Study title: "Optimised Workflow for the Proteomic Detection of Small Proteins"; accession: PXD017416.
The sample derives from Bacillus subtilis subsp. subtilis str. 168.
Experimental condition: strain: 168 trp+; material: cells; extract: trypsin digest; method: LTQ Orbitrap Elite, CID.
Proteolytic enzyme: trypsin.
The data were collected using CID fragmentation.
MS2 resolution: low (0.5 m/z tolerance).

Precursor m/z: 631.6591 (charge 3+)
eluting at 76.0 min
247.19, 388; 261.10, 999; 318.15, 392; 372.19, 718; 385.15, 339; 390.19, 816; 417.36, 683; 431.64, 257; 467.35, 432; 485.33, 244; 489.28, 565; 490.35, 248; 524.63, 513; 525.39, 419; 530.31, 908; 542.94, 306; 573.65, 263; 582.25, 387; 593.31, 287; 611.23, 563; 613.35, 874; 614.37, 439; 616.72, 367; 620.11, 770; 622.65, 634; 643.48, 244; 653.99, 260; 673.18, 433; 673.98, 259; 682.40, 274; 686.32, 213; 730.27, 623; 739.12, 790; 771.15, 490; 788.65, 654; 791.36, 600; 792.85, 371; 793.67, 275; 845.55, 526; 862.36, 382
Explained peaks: 318.15: y3, 417.36: y4, 530.31: y5, 643.48: y6, 593.31: b4, 791.36: b6, 862.36: b7, 431.64: b7 2+, 524.63: b9 2+, 582.25: b10 2+, 682.40: b12 2+, 739.12: b13 2+, 788.65: b14 2+, 573.65: b10-H2O 2+ or b10-NH3 2+, 845.55: b15 2+ or y8
Candidate peptides:
1. [Carbamidomethyl]-YDKEVVAGEDSLIVNGK 55%
2. YDKE[Carbamidomethyl]VVAGEDSLIVNGK 5%
These differ only in where the modification sits.
Observed mass: 1891.955 Da